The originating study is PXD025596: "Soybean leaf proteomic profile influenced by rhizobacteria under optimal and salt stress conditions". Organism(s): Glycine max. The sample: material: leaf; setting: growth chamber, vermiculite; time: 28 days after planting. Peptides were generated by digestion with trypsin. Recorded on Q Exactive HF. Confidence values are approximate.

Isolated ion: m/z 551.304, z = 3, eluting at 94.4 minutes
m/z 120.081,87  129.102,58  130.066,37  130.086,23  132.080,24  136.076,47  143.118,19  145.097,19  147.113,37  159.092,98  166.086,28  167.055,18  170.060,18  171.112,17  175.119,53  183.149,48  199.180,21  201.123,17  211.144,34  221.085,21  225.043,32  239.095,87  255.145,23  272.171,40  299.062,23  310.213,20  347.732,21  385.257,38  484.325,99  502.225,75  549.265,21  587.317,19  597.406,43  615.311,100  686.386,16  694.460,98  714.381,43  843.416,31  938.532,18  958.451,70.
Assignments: y1 (175.119) | internal PL-CO (183.149) | internal PL (211.144) | y2-NH3 (255.145) | y2 (272.171) | internal PLV (310.213) | y6^2 (347.732) | y3 (385.257) | y4 (484.325) | b4 (502.225) | a5 (587.317) | y5 (597.406) | b5 (615.311) | a6 (686.386) | y6 (694.460) | b6 (714.381) | b7 (843.416) | y8 (938.532) | b8 (958.451)
Suggested sequence: RSEEIVEDPLVIPR - 0.99
Modifications: none | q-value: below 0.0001 | Protein match: anthranilate synthase (LOC100783691, I1NF54) | Residues: 130-143 | Species: Glycine max | Observed mass: 1650.890 Da